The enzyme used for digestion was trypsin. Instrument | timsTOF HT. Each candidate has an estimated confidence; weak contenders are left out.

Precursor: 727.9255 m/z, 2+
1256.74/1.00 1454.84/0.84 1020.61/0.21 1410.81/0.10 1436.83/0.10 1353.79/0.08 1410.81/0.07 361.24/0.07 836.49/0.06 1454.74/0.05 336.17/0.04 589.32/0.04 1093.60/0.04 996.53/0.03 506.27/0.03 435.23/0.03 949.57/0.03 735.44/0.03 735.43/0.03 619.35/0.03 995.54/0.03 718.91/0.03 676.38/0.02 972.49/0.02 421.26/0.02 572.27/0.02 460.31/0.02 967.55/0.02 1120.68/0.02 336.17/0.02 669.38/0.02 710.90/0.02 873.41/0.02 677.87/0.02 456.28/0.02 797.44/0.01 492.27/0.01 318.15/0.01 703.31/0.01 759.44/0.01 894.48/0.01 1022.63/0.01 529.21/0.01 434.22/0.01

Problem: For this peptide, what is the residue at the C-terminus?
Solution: K = lysine.

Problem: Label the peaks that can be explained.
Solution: 361.24 (y3 +TLK), 460.31 (y4 +V), 735.44 (y7 +FGA), 836.49 (y8 +T), 949.57 (y9 +L), 1020.61 (y10 +A), 1256.74 (y12 +HV), 1353.79 (y13 +P), 336.17 (b3 +TPH), 435.23 (b4 +V), 506.27 (b5 +A), 619.35 (b6 +L), 995.54 (b10), 318.15 (b3-H2O), 589.32 (b12-H2O(2+)), 718.91 (prec-H2O(2+)), 1454.84 (prec), 421.26 (int. HVAL)

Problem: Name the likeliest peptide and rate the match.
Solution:
#1 TPHVALTFGAVTLK | very high, 99%

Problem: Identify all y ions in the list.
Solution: y3, y4, y7, y8, y9, y10, y12 and y13.

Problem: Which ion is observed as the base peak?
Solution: mz=1256.74; ion=y12; description=the last 12 residues (HVALTFGAVTLK), charge 1+

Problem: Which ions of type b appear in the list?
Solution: b3, b4, b5, b6 and b10.

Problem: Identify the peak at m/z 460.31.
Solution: The peak at m/z 460.31 is assigned to y4, which represents the last 4 residues (VTLK), charge 1+.